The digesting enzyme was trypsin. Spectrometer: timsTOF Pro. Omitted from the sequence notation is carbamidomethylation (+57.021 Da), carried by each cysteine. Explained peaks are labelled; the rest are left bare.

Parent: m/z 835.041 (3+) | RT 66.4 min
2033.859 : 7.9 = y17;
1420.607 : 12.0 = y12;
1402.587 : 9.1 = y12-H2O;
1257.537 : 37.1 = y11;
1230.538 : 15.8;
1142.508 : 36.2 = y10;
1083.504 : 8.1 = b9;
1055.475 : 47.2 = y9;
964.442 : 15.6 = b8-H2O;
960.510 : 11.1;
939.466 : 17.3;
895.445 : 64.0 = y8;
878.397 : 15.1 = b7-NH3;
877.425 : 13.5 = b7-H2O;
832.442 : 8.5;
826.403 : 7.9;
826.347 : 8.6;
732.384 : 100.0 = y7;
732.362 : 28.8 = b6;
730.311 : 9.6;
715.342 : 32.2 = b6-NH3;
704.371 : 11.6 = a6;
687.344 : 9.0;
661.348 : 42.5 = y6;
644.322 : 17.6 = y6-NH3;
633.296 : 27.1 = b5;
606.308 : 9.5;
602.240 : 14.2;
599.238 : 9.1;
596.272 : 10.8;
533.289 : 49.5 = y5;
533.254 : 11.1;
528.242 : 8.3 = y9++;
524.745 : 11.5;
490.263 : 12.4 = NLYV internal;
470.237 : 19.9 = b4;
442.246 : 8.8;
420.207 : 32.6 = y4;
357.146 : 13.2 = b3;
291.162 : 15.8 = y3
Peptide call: NQNLYVYSTYDSCYAQIEGSK [99%]
Formula: C109H159N27O39S
Calculated mass: 2502.1009 Da
Matched intensity: 81%
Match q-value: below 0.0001
From protein: Zona pellucida sperm-binding protein 4-like (LOC116065541, A0A8D0A457)
Location: 81-101
Measured neutral mass: 2502.101 Da
Order not fixed by the main ion series: N1-N3, Y7-T9, G19-K21